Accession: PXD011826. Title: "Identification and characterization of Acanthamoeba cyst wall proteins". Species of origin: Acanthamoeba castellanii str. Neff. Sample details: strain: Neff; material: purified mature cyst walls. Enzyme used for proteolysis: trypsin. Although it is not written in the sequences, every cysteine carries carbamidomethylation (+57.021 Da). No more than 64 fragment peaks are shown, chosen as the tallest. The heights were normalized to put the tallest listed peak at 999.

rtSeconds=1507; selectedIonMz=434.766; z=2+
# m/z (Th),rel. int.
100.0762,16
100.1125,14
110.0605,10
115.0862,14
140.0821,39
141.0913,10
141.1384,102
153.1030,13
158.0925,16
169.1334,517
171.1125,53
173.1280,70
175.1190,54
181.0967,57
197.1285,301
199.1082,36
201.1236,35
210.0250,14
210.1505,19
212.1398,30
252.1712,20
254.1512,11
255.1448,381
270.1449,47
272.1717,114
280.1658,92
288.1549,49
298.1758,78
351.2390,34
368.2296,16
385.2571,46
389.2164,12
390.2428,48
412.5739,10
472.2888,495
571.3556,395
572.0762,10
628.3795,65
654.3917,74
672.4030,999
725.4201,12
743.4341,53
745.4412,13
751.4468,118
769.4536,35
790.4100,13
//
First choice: VPDGLVLR
Confidence: 30%
Neutral mass: 867.517 Da
Fragment annotation: 175.1190 y1, 672.4030 y6, 769.4536 y7, 197.1285 b2, 158.0925 y1-NH3, 654.3917 y6-H2O, 751.4468 y7-H2O, 169.1334 a2, 171.1125 int(GL)